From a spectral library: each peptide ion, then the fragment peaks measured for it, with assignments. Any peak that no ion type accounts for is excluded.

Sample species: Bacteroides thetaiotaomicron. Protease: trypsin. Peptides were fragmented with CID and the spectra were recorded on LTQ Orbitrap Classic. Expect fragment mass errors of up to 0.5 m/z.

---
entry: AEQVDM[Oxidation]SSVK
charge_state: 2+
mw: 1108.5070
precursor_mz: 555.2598
mz: [173.16, 200.99, 246.33, 329.18, 333.33, 400.37, 420.36, 428.33, 429.47, 455.39, 543.22, 546.57, 567.27, 568.34, 682.38, 683.34, 690.32, 759.47, 777.31, 781.42, 782.46, 846.48, 864.33, 892.52, 909.52, 910.56, 945.46, 963.38, 964.50]
i: [3, 12, 2, 19, 6, 4, 14, 20, 2, 100, 8, 43, 21, 4, 77, 12, 6, 3, 5, 60, 14, 4, 5, 5, 40, 7, 8, 10, 4]
ann: ["a2", "b2", "y2", "b3", "y3", "a4", "y4", "b4", "b4 13C", "y8²⁺", "b5", "p-H2O²⁺", "y5", "y5 13C", "y6", "y6 13C", "b6", "b7-H2O", "b7", "y7", "y7 13C", "b8-H2O", "b8", "y8-NH3", "y8", "y8 13C", "b9-H2O", "b9", "b9 13C"]
How sure: firm

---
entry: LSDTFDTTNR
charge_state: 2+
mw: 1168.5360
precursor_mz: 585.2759
mz: [201.12, 298.27, 316.19, 390.29, 399.29, 417.25, 485.33, 491.35, 528.98, 546.29, 564.30, 576.33, 606.40, 607.42, 661.27, 679.25, 753.42, 754.44, 762.30, 780.37, 854.48, 951.48, 969.48, 970.48, 1056.47]
i: [3, 2, 3, 8, 2, 10, 3, 17, 2, 7, 15, 100, 42, 1, 2, 9, 32, 2, 2, 2, 15, 2, 32, 2, 6]
ann: ["b2", "b3-H2O", "b3", "y3", "b4-H2O", "b4", "y8²⁺", "y4", "y9²⁺", "b5-H2O", "b5", "p-H2O²⁺", "y5", "y5 13C", "b6-H2O", "b6", "y6", "y6 13C", "b7-H2O", "b7", "y7", "y8-H2O", "y8", "y8 13C", "y9"]
How sure: firm

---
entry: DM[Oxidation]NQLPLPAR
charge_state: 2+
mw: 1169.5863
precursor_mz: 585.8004
mz: [263.00, 343.29, 456.38, 505.19, 553.45, 554.43, 577.19, 600.40, 601.29, 618.31, 619.38, 666.49, 667.46, 794.55, 810.42, 811.37, 828.37, 829.40, 908.62, 909.61, 996.41, 997.44]
i: [3, 49, 3, 14, 100, 9, 14, 6, 13, 58, 5, 24, 2, 4, 4, 9, 37, 4, 11, 1, 7, 1]
ann: ["b2", "y3", "y4", "b4", "y5", "y5 13C", "p-H2O²⁺", "b5-H2O", "b5-NH3", "b5", "b5 13C", "y6", "y6 13C", "y7", "b7-H2O", "b7-NH3", "b7", "b7 13C", "y8", "y8 13C", "b9", "b9 13C"]
How sure: firm

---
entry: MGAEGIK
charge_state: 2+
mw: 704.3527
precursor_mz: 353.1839
mz: [147.18, 161.09, 189.07, 317.29, 389.16, 517.35, 518.42, 559.26, 574.39, 575.41]
i: [2, 1, 4, 3, 2, 13, 2, 2, 100, 14]
ann: ["y1", "a2", "b2", "y3", "b4", "y5", "y5 13C", "b6", "y6", "y6 13C"]
How sure: firm

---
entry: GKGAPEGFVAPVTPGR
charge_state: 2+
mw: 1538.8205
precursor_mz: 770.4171
mz: [296.24, 314.21, 329.26, 430.29, 431.26, 540.35, 597.36, 614.07, 626.46, 627.49, 649.51, 697.49, 698.51, 726.44, 744.53, 761.81, 796.58, 797.56, 825.51, 843.48, 844.52, 914.49, 915.48, 943.62, 944.63, 1000.62, 1001.75, 1110.67, 1111.83, 1129.76, 1194.62, 1211.73, 1212.80, 1226.74, 1227.71, 1354.74, 1355.80]
i: [3, 12, 16, 9, 3, 7, 4, 24, 72, 14, 5, 44, 9, 2, 29, 47, 25, 7, 2, 19, 7, 41, 12, 9, 3, 27, 11, 13, 4, 3, 2, 21, 7, 100, 46, 12, 7]
ann: ["b4-H2O", "b4", "y3", "y4", "y4 13C", "b6", "b7", "y12²⁺", "y6", "y6 13C", "y13²⁺", "y7", "y7 13C", "b8-H2O", "b8", "p-H2O²⁺", "y8", "y8 13C", "b9-H2O", "b9", "b9 13C", "b10", "b10 13C", "y9", "y9 13C", "y10", "y10 13C", "b12", "b12 13C", "y11", "b13-NH3", "b13", "b13 13C", "y12", "y12 13C", "y14", "y14 13C"]
How sure: firm